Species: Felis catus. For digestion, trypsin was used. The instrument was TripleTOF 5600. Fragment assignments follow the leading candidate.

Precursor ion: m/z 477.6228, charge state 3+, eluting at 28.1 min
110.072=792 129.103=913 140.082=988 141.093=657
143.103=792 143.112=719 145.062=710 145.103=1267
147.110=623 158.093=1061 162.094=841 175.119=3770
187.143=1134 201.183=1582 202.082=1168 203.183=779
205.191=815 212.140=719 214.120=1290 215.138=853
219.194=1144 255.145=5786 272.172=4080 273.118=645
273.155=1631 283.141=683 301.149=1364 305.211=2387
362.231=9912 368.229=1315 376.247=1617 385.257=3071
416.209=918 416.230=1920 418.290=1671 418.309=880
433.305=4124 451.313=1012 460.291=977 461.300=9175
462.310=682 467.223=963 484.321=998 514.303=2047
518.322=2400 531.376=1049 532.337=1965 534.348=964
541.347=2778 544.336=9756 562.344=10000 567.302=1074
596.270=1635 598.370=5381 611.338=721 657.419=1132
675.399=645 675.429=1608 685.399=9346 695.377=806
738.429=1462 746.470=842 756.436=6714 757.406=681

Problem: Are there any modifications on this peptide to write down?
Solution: Yes. Reportable: an iTRAQ 8-plex tag on the N-terminus.

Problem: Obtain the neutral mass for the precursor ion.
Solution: Neutral mass: 1429.847 Da; formula: (m/z − 1.00728) × 3.

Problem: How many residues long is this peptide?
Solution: The peptide has 12 residues.

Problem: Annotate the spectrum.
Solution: 175.12 (y1+), 272.17 (y2+), 385.26 (y3+), 484.32 (y4+), 541.35 (y5+), 598.37 (y6+), 685.40 (y7+), 756.44 (y8+), 362.23 (b1+), 461.30 (b2+), 562.34 (b3+), 675.43 (b4+), 746.47 (b5+), 158.09 (y1-NH3+), 255.15 (y2-NH3+), 368.23 (y3-NH3+), 738.43 (y8-H2O+), 544.34 (b3-H2O+), 657.42 (b4-H2O+), 433.31 (a2+), 534.35 (a3+), 145.06 (internal-SG), 187.14 (internal-TI-CO), 202.08 (internal-SGG), 214.12 (internal-GGV), 215.14 (internal-TI), 273.12 (internal-ASGG), 301.15 (internal-SGGV), 305.21 (cleaved tag)

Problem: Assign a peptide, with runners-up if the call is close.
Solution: [iTRAQ8plex]-GVTIASGGVLPR (prob. 0.99)